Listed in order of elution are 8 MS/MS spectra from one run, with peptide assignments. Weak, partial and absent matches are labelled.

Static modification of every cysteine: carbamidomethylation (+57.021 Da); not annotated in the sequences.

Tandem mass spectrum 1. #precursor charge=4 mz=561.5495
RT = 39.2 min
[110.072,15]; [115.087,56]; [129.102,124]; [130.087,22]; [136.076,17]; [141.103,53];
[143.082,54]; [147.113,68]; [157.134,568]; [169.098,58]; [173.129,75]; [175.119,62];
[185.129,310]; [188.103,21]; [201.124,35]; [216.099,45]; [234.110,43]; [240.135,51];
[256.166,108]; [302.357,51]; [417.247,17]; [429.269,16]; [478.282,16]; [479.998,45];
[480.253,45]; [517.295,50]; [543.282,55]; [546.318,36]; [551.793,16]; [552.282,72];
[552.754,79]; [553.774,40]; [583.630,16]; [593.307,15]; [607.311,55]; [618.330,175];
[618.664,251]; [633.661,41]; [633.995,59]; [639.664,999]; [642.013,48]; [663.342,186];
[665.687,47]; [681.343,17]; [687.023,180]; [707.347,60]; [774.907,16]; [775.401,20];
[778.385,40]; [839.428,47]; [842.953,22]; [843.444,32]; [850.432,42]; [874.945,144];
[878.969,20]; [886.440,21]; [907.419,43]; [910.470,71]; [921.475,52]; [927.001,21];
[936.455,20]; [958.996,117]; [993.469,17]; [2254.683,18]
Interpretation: ALAAPAAEEKEEAREKM[Oxidation]LAAK
Est. probability: 99%
Chemical formula: C95H163N27O33S
Precursor error: +2.7 ppm
Matched intensity: 65%
Taxon: Homo sapiens
Measured neutral mass: 2242.169 Da
Fragment matches: 115.087: internal-AA-CO, 129.102: y1-H2O, 130.087: y1-NH3, 141.103: internal-AP-CO, 143.082: internal-AA, 147.113: y1, 157.134: a2, 169.098: internal-AP, 185.129: b2, 201.124: y2-NH3, 240.135: internal-AAP, 256.166: b3, 517.295: y9++, 583.630: y15+++, 607.311: y16+++, 639.664: y17+++, 663.342: y18+++, 687.023: y19+++, 774.907: y13++, 839.428: y14++, 842.953: y15-CH4SO++, 874.945: y15++, 910.470: y16++, 958.996: y17++

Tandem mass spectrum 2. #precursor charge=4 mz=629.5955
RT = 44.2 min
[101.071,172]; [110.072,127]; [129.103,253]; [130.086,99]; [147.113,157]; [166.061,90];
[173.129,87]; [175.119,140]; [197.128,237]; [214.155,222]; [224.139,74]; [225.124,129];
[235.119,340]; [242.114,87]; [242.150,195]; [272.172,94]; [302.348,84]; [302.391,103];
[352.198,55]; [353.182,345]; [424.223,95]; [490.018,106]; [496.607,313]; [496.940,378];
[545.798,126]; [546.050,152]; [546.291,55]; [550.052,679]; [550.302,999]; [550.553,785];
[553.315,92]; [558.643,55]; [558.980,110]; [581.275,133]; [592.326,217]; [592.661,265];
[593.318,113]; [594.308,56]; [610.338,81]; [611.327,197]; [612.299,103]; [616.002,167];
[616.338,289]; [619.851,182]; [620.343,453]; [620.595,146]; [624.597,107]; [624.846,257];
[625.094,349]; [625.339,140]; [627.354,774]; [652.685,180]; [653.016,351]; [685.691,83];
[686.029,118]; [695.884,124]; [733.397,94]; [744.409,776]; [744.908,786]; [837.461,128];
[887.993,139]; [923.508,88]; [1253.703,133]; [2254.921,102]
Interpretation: [Carbamyl]-QKQLQATSVPHPVSRPLNNTQK selected as M+1
Est. probability: 90%
Chemical formula: C107H180N36O34
Matched intensity: 45%
Taxon: Homo sapiens
Measured neutral mass: 2514.353 Da (M+1 peak)
Fragment matches: 101.071: immonium Q, 110.072: immonium H, 129.103: y1-H2O, 130.086: y1-NH3, 147.113: y1, 272.172: a2, 496.607: y13+++, 496.940: y13+++ isotope, 558.643: y15+++, 558.980: y15+++ isotope, 592.326: y16+++, 592.661: y16+++ isotope, 616.002: y17+++, 616.338: y17+++ isotope, 624.846: prec-H2O++++, 625.094: prec-NH3++++, 625.339: prec-NH3++++ isotope, 627.354: y11++, 695.884: y12++, 744.409: y13++, 744.908: y13++ isotope, 837.461: y15++, 887.993: y16++, 923.508: y17++, 1253.703: y11

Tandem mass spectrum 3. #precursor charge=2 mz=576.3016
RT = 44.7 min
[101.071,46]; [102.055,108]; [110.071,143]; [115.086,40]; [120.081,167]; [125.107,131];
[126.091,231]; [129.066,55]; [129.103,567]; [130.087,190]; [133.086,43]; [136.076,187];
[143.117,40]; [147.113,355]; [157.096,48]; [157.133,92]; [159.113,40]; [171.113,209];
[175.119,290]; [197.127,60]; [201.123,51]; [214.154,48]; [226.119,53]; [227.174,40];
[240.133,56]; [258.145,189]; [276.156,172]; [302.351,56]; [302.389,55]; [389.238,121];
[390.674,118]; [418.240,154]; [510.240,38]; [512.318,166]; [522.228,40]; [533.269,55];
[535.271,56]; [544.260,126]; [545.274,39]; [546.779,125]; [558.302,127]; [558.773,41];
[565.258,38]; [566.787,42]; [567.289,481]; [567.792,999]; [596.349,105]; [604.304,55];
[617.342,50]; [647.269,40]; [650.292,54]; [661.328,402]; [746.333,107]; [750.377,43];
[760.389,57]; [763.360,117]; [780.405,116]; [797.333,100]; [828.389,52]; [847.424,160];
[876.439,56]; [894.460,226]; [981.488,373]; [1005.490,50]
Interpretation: [Acetyl]-KSNYEVLEK
Est. probability: 99%
Chemical formula: C51H82N12O18
Precursor error: +1.4 ppm
Matched intensity: 55%
Taxon: Homo sapiens
Measured neutral mass: 1150.589 Da
Fragment matches: 102.055: immonium E, 129.103: y1-H2O, 130.087: y1-NH3, 136.076: immonium Y, 143.117: a1, 147.113: y1, 171.113: b1, 240.133: b2-H2O, 258.145: b2, 276.156: y2, 389.238: y3, 567.289: prec-H2O++, 567.792: prec-NH3++, 617.342: y5, 647.269: b5-NH3, 746.333: b6-NH3, 763.360: b6, 780.405: y6, 876.439: b7, 894.460: y7, 981.488: y8, 1005.490: b8

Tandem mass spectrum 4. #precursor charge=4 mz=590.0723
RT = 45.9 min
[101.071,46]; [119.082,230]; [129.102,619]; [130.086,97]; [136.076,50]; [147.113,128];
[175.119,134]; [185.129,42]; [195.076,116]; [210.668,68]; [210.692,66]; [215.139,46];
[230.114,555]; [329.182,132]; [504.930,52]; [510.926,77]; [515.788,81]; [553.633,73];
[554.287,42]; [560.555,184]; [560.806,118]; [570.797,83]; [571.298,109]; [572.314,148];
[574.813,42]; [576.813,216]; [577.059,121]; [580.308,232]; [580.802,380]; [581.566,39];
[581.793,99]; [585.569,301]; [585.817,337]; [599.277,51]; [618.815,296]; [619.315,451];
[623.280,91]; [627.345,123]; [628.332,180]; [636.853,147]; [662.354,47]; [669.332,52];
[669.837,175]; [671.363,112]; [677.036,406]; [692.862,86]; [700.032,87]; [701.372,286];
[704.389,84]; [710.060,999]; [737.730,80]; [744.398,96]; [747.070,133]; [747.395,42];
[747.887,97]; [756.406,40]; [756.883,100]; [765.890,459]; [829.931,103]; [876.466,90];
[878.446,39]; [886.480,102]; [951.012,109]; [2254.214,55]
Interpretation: TQVKELKEEIEEKNRENLK
Est. probability: 99%
Chemical formula: C100H173N29O36
Precursor error: +0.1 ppm
Matched intensity: 58%
Taxon: Homo sapiens
Measured neutral mass: 2356.260 Da
Fragment matches: 101.071: immonium Q, 129.102: y1-H2O, 130.086: y1-NH3, 147.113: y1, 230.114: b2, 329.182: b3, 510.926: y12+++, 515.788: y8++, 553.633: y13+++, 571.298: y9-H2O++, 580.308: y9++, 585.569: prec-H2O++++, 585.817: prec-NH3++++, 628.332: y10-NH3++, 636.853: y10++, 677.036: y16+++, 692.862: y11-NH3++, 700.032: b17+++, 701.372: y11++, 710.060: y17+++, 737.730: b18+++, 756.406: y6-NH3, 756.883: y12-H2O++, 765.890: y12++, 829.931: y13++, 886.480: y14++, 951.012: y15++

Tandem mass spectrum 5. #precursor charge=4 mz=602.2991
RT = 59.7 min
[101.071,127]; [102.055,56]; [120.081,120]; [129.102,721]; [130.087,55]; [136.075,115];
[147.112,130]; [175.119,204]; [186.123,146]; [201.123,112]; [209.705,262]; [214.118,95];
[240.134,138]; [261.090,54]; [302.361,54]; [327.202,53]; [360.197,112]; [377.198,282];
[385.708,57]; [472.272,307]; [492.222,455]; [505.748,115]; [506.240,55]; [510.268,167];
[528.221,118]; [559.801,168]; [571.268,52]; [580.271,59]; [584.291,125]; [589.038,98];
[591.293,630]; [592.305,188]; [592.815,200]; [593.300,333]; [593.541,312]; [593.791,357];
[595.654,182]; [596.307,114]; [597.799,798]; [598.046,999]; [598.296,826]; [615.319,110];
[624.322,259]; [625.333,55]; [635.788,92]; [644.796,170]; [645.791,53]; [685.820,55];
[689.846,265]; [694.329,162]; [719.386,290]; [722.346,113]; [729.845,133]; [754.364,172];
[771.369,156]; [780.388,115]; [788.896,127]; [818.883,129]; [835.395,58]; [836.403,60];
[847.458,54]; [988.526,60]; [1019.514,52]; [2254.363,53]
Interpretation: QLRDKEEEMEVATQKVDAMR
Est. probability: 99%
Chemical formula: C98H168N30O36S2
Precursor error: -0.2 ppm
Matched intensity: 60%
Taxon: Homo sapiens
Measured neutral mass: 2405.167 Da
Fragment matches: 101.071: a1, 102.055: immonium E, 175.119: y1, 261.090: internal-EM, 360.197: y6++, 377.198: y3, 385.708: b6++, 492.222: y4, 505.748: b8-H2O++, 506.240: b8-NH3++, 510.268: y9++, 559.801: y10++, 571.268: b9-H2O++, 580.271: b9++, 591.293: y5, 597.799: prec-H2O++++, 598.046: prec-NH3++++, 598.296: prec-NH3++++ isotope, 615.319: y11-H2O++, 624.322: y11++, 635.788: b10-H2O++, 644.796: b10++, 685.820: b11-NH3++, 689.846: y12++, 694.329: b11++, 719.386: y6, 722.346: y18+++, 729.845: b12++, 754.364: y13++, 771.369: b13-H2O++, 818.883: y14++, 835.395: b14-H2O++, 1019.514: y9

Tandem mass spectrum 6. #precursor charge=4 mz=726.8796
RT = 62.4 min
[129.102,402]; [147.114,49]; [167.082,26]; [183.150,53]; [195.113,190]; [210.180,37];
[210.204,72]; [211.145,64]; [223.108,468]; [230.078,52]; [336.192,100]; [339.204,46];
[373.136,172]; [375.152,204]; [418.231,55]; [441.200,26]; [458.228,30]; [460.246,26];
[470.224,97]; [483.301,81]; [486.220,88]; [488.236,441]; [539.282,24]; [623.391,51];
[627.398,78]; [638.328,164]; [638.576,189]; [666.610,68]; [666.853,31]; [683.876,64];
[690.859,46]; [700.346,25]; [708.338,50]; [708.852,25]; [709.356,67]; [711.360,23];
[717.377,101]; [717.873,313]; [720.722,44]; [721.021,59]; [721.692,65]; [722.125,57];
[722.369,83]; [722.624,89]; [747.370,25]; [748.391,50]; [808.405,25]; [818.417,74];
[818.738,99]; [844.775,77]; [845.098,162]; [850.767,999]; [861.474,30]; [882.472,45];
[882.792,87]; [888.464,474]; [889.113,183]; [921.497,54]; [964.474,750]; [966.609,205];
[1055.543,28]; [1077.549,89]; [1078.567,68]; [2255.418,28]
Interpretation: [Carbamyl]-TPLPTLNERDTEQPTLGHLDSKPSSK
Est. probability: 90%
Chemical formula: C123H202N36O45
Precursor error: +9.2 ppm
Matched intensity: 35%
Taxon: Homo sapiens
Measured neutral mass: 2903.489 Da
Fragment matches: 129.102: y1-H2O, 147.114: y1, 418.231: y4, 458.228: internal-TLNE, 638.328: y23++++, 638.576: y23++++ isotope, 683.876: y13++, 690.859: y25++++, 722.369: prec-H2O++++, 722.624: prec-NH3++++, 748.391: y7, 818.417: b14++, 850.767: y23+++, 861.474: y8, 888.464: y24+++, 1055.543: y10

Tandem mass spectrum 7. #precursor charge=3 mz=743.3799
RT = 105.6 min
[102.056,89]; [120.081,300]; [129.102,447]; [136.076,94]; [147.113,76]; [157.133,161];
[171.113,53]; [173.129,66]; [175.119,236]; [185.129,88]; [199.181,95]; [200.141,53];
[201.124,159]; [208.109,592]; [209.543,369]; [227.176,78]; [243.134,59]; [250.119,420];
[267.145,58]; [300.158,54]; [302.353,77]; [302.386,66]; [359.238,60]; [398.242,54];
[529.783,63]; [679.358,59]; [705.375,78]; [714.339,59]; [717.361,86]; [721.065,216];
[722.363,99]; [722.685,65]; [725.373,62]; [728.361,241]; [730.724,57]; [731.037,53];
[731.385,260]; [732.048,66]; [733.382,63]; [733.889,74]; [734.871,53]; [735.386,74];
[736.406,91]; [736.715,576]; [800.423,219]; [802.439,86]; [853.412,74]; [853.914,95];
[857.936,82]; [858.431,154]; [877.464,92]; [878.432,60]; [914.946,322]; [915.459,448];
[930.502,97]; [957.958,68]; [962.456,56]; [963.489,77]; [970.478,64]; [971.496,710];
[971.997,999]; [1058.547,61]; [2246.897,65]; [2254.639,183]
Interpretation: [Carbamyl]-NKLNDLEDALQQAKEDLAR selected as M+1
Est. probability: 65%
Not ruled out: [Carbamyl]-N[Deamidated]KLNDLEDALQQAKEDLAR (20%); [Carbamyl]-NKLN[Deamidated]DLEDALQQAKEDLAR (5%)
Taxon: Homo sapiens
Measured neutral mass: 2227.118 Da (M+1 peak)
Fragment matches for the first candidate: 102.056: immonium E, 175.119: y1, 300.158: internal-DAL, 359.238: y3, 529.783: y9++, 679.358: y12++, 734.871: y13-H2O++, 800.423: y14++, 802.439: y7, 853.412: b7-NH3, 857.936: y15++, 858.431: y15++ isotope, 914.946: y16++, 930.502: y8, 971.496: y17++, 971.997: y17++ isotope, 1058.547: y9

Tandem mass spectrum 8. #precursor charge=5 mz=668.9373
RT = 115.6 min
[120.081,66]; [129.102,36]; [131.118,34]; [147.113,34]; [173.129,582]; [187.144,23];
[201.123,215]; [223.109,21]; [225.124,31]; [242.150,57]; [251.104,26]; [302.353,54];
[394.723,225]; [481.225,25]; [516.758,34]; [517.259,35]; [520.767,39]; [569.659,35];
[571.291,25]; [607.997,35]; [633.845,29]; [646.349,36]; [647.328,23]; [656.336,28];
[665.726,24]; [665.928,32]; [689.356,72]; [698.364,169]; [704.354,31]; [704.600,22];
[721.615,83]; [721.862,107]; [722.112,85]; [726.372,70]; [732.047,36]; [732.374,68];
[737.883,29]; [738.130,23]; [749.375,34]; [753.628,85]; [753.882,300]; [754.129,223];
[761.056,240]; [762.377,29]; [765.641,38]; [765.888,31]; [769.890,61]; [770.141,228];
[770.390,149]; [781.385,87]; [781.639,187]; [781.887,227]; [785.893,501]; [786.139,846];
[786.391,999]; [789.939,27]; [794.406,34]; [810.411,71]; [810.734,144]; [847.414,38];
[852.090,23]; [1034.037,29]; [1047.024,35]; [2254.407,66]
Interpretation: SLEQARM[Oxidation]EVSQEDDKALQLLHDIREQSR
Est. probability: 90%
Chemical formula: C137H230N44O51S
Precursor error: +0.7 ppm
Matched intensity: 22%
Taxon: Homo sapiens
Measured neutral mass: 3339.650 Da
Fragment matches: 173.129: a2, 201.123: b2, 394.723: y6++, 481.225: b8++, 520.767: y8++, 569.659: y14+++, 607.997: y15+++, 633.845: y10++, 646.349: y16+++, 689.356: y17+++, 732.047: y18+++, 761.056: y19+++, 789.939: y13++

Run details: This sample is of Homo sapiens origin. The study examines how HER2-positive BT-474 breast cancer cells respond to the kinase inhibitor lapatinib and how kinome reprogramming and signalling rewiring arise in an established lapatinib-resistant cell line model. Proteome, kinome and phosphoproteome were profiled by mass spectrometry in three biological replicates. Recorded for this sample: material: cultured breast cancer cells. Cleavage enzyme: trypsin. Which fragmentation method? HCD.